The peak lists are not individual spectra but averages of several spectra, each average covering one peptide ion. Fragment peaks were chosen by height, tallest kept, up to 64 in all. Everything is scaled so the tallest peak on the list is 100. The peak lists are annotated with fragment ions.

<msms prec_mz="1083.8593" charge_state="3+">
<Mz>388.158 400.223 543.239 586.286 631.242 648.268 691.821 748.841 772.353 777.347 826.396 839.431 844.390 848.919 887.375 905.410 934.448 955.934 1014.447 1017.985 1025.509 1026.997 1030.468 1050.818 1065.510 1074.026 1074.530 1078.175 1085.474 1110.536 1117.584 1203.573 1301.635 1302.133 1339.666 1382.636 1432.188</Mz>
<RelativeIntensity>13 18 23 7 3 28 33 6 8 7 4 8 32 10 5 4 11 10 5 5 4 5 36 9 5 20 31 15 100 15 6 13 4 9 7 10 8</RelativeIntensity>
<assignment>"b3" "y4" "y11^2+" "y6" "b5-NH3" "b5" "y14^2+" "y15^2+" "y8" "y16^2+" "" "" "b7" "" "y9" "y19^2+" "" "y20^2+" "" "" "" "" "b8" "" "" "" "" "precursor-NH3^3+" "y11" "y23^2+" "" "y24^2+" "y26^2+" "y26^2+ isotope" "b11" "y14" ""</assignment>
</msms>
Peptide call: NLC[Carbamidomethyl]PYPVWPLVTANAGNPSIPTDADGEPAGR, probable
Molecular formula: C143H217N39O46S
Monoisotopic mass: 3248.5561 Da
Cleavages seen: 14 of 30

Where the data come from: The sample material stems from Zea mays. MS2 fragmentation method: CID.